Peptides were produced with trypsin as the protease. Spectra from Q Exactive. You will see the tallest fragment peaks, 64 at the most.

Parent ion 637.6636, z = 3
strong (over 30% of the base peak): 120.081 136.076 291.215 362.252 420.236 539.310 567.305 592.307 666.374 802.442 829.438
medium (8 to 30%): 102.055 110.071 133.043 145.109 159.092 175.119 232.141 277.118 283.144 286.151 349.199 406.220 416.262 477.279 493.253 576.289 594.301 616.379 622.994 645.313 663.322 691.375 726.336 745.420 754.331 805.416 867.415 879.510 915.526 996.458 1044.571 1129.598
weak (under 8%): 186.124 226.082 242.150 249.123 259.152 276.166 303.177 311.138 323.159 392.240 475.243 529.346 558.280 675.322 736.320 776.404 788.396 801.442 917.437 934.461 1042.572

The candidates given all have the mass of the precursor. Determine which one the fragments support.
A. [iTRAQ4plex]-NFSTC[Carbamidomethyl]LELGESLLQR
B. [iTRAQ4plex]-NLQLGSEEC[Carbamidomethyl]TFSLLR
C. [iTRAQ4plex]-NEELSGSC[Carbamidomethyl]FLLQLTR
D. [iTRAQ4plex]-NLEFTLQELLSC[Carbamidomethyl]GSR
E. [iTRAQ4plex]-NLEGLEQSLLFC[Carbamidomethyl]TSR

A, [iTRAQ4plex]-NFSTC[Carbamidomethyl]LELGESLLQR. Matched b and y fragment ions: 16 for A, 2 for B, 3 for C, 2 for D and 2 for E.

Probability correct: 99%
What each peak is:
102.06 → Imm-E
120.08 → Imm-F
133.04 → Imm-C(cam)
145.11 → intact tag
175.12 → y1
259.15 → b1
286.15 → y2-NH3
303.18 → y2
406.22 → b2
416.26 → y3
475.24 → b3-H2O
493.25 → b3
529.35 → y4
576.29 → b4-H2O
594.30 → b4
616.38 → y5
726.34 → a5
736.32 → b5-H2O
745.42 → y6
754.33 → b5
802.44 → y7
867.42 → b6
915.53 → y8
996.46 → b7
1044.57 → y9